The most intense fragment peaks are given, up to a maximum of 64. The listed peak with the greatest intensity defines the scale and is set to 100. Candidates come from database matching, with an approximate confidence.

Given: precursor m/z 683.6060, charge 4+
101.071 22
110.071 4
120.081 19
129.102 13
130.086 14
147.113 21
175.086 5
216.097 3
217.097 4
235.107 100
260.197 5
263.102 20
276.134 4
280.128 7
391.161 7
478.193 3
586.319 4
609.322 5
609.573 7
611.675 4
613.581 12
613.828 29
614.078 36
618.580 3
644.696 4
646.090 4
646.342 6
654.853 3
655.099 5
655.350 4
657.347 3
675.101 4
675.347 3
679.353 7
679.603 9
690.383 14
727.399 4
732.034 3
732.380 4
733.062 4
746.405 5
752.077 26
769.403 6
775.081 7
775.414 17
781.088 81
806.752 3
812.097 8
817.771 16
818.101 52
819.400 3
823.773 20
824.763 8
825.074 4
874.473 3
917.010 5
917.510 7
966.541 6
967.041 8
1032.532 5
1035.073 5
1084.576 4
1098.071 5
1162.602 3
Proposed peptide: DFQSGQHVIVRTSPNHRYTFTLK (0.90)
Modified residues: none | Elemental formula: C122H187N37O35 | Calculated monoisotopic mass: 2730.3990 Da | Bond coverage: 9 of 22 | Source protein: Vesicle-fusing ATPase (NSF, P46459) | Position in protein: 28-50 | Organism: Homo sapiens | Order not fixed by the main ion series: G5-Q6, I9-T21
Assignments:
| m/z | ion |
|---|---|
| 147.113 | y1 |
| 260.197 | y2 |
| 917.010 | y15(2+) |
| 611.675 | y15(3+) |
| 966.541 | y16(2+) |
| 644.696 | y16(3+) |
| 1035.073 | y17(2+) |
| 690.383 | y17(3+) |
| 752.077 | y19(3+) |
| 781.088 | y20(3+) |
| 823.773 | y21(3+) |
| 654.853 | y22(4+) |
| 263.102 | b2 |
| 391.161 | b3 |
| 478.193 | b4 |
| 129.102 | y1-H2O |
| 130.086 | y1-NH3 |
| 1162.602 | y9-NH3 |
| 235.107 | a2 |
| 679.353 | p-NH3(4+) |
| 216.097 | internal QS |
| 276.134 | internal FQ |
| 101.071 | Imm-Q |
| 110.071 | Imm-H |
| 120.081 | Imm-F |
| 655.099 | y22(4+) 13C |
| 655.350 | y22(4+) 13C2 |
| 679.603 | p-NH3(4+) 13C |
| 917.510 | y15(2+) 13C |
| 967.041 | y16(2+) 13C |

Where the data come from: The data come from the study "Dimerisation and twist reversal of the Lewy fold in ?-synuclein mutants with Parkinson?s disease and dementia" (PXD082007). Species sampled: Homo sapiens. Sample conditions: material: brain; extract: sarkosyl-insoluble fraction; clinical group: Parkinson's disease; method: label-free LC-MS/MS, Q Exactive Plus. Digestion: trypsin. The spectra were recorded with HCD fragmentation.